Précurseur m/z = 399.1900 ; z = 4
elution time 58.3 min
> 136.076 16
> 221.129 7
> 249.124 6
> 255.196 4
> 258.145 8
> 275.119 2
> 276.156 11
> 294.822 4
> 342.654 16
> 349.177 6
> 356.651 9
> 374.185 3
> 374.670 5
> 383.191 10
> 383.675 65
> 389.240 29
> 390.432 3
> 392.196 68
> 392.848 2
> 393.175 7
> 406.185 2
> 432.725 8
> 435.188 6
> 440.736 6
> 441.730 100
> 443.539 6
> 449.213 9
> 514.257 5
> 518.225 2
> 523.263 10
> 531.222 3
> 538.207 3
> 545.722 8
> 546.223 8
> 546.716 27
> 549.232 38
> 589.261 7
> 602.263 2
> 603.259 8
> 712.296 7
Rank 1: TFGENYVQELLEK + an aluminium ion in place of three protons (+23.958 Da) (site open)
Estimated confidence: 90%
Neutral mass: 1592.731 Da
Ion assignments: 441.73: y7^2, 392.20: y6^2, 549.23: b5, 389.24: y3, 136.08: immonium Y, 276.16: y2, 523.26: y8^2, 383.19: y6-H2O^2, 258.15: y2-H2O, 432.73: y7-H2O^2, 712.30: b6, 221.13: a2, 249.12: b2, 435.19: b4, 514.26: y8-H2O^2, 531.22: b5-H2O

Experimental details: The sample material stems from Homo sapiens. The peptides come from proteins digested with trypsin. Setup: Orbitrap Fusion ETD, CID.